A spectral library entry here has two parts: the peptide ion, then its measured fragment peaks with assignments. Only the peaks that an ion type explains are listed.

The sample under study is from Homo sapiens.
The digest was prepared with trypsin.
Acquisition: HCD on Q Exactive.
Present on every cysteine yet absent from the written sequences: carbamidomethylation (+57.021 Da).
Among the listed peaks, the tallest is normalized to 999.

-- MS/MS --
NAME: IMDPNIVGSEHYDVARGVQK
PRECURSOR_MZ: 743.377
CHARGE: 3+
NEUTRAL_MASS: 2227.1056
  peak_mz      Int. assignment
=============================
  104.053        30 M immonium
  110.071        44 H immonium
  129.102        34    y1-H2O
  185.092        31 int. DP-CO
  212.103       256   int. PN
  213.087        49   int. DP
  217.137       643        a2
  245.132       166        b2
  247.075        63   int. MD
  258.145        32    y2-NH3
  275.171        34        y2
  325.187       204  int. PNI
  327.129       150  int. DPN
  360.158       164        b3
  379.235        40     y7^2+
  424.254        63 int. PNIV
  431.261        39        y4
  440.214       134 int. DPNI
  571.254        55        b5
  586.813        52    y10^2+
  623.658        77    y17^3+
  651.332        27    y11^2+
  658.399        60        y6
  684.339        31        b6
  694.847        40    y12^2+
  714.849        35 y13-NH3^2+
  723.359       393    y13^2+
  757.466       143        y7
  764.387        37 y14-NH3^2+
  772.893       494    y14^2+
  829.435       200    y15^2+
  872.493       124        y8
  877.946        43 y16-NH3^2+
  886.456       212    y16^2+
  925.976        73 y17-H2O^2+
  926.474       106 y17-NH3^2+
  934.982       999    y17^2+
  983.495        40 y18-H2O^2+
  983.989        65 y18-NH3^2+
  992.496       339    y18^2+
 1035.556       157        y9
 1058.016       124    y19^2+
 1172.618       153       y10
 1301.659        45       y11
 1388.690        62       y12
 1445.711       304       y13
 1544.781       165       y14
Certainty: 99%

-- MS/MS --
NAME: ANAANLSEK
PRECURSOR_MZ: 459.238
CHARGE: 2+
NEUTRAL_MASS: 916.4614
  peak_mz      Int. assignment
=============================
  115.087        39 int. AA-CO
  129.102       226    y1-H2O
  130.086       133    y1-NH3
  143.081        37   int. AA
  147.113       248        y1
  158.092       200        a2
  169.061       454    b2-NH3
  186.087       999        b2
  200.139        76 int. NL-CO
  228.134       101   int. NL
  240.098       196    b3-NH3
  257.124       372        b3
  258.145       133    y2-H2O
  276.155       148        y2
  299.171        46  int. ANL
  311.135       104    b4-NH3
  345.176        49    y3-H2O
  363.187       548        y3
  370.208        38 int. AANL
  476.272       246        y4
  572.302        31    y5-H2O
  573.287       121    y5-NH3
  590.314       771        y5
  661.350       758        y6
  714.375        36    y7-H2O
  732.387       994        y7
  829.404       123    y8-NH3
  846.429       112        y8
Certainty: 99%

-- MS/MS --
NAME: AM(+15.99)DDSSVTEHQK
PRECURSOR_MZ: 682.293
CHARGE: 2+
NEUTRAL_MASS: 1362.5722
  peak_mz      Int. assignment
=============================
  110.071        42 H immonium
  129.102       126    y1-H2O
  147.113       109        y1
  155.081       209  b2-CH4SO
  219.079       391        b2
  257.161        26    y2-H2O
  258.145       123    y2-NH3
  263.069        90 int. M(+15.99)D
  266.125        88   int. HQ
  270.109        45  b3-CH4SO
  275.171       125        y2
  318.094        31  int. DDS
  334.106       112        b3
  378.097        42 int. M(+15.99)DD
  385.135        33  b4-CH4SO
  412.230       333        y3
  449.133       116        b4
  496.213        25 int. TEHQ
  536.162        26        b5
  541.274       117        y4
  573.257        98    y10^2+
  605.183        29    b6-H2O
  614.774        51 y11-CH4SO^2+
  642.319       485        y5
  646.777       111    y11^2+
  650.293       456 prec-CH4SO^2+
  673.287        39 prec-H2O^2+
  741.386       179        y6
  828.420       406        y7
  897.443        40    y8-H2O
  915.449       438        y8
 1030.483       283        y9
 1127.497       127   y10-H2O
 1128.484        93   y10-NH3
 1145.505       999       y10
Certainty: 99%